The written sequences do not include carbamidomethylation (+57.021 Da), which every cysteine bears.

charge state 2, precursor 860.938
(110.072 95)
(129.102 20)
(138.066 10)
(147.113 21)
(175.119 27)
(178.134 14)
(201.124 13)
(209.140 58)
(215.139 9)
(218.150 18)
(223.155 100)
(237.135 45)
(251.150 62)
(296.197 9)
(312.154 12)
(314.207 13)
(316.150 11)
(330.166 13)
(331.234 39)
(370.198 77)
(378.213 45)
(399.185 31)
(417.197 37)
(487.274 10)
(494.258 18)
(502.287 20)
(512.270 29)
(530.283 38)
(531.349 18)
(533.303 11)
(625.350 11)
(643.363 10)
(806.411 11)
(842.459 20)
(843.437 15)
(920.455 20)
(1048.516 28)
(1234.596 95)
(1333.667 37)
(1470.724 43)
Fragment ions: y1 +R (175.119), y5 (533.303), y7 +SW (806.411), y8 +N (920.455), y9 +Q (1048.516), y10 +W (1234.596), y11 +V (1333.667), y12 +H (1470.724), b2 +HI (251.150), b4 +HV (487.274), b3-H2O (370.198), a2 (223.155), internal-LS (201.124), internal-HV-CO (209.140), internal-HV (237.135), imm H (110.072)
Candidate: HIHVWQNSWGLSTR
P(correct): 0.99
Intensity explained: 60%
Bond coverage: 8 of 13
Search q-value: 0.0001
Protein's organism: Neurospora crassa
Precursor neutral mass: 1719.861 Da

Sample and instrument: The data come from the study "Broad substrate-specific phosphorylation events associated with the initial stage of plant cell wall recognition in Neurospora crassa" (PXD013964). The sample was sourced from Neurospora crassa. Experimental condition: strain: FGSC 2489; genotype: wild type; medium: Vogel's salts, pre-grown on 2% sucrose; treatment: glucomannodextrins; dose: 2 mM; time: 2 minute. Peptides were generated by digestion with trypsin. Mass spectrometer: Q Exactive.